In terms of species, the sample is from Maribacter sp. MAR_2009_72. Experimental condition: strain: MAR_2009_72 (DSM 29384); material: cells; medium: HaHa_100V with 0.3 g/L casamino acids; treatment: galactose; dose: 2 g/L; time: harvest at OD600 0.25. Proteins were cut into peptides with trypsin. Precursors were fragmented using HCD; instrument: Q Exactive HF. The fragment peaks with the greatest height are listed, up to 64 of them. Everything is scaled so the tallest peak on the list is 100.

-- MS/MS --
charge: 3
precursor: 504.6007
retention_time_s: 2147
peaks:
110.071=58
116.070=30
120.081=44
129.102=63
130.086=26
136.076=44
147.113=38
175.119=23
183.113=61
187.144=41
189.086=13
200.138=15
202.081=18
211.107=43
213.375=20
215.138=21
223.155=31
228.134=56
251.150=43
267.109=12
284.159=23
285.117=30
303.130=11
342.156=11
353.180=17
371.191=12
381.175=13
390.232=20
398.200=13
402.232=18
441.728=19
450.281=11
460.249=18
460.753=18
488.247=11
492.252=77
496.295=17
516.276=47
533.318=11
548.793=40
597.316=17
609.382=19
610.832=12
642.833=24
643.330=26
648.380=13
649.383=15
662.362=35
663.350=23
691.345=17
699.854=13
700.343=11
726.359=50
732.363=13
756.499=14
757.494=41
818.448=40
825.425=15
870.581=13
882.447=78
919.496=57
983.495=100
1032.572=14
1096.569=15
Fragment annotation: 147.11 (y1 +K), 450.28 (y3 +FR), 597.32 (y4 +M[+15.9949]), 726.36 (y5 +E), 825.43 (y6 +V), 882.45 (y7 +G), 441.73 (y7 2+), 983.50 (y8 +T), 492.25 (y8 2+), 1096.57 (y9 +I), 548.79 (y9 2+), 642.83 (y11 2+ +ST), 699.85 (y12 2+ +N), 228.13 (b2 +LN), 129.10 (y1-H2O), 130.09 (y1-NH3), 533.32 (y4-CH4SO), 662.36 (y5-CH4SO), 818.45 (y7-CH4SO), 919.50 (y8-CH4SO), 460.25 (y8-CH4SO 2+), 610.83 (y11-CH4SO 2+), 691.35 (y12-NH3 2+), 211.11 (b2-NH3), 398.20 (b4-H2O), 200.14 (a2), 285.12 (NST-H2O internal), 303.13 (NST internal), 120.08 (imm F), 460.75 (y8-CH4SO 2+ 13C), 643.33 (y11 2+ 13C)
Sequence: LNSTITGVEM[+15.9949]FRK, probability 99%
Molecular formula: C65H110N18O21S
Bond coverage: 10 of 12
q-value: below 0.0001
Source protein: Elongation factor Tu (tuf, A0A1H4J9K4)
Position in protein: 253-265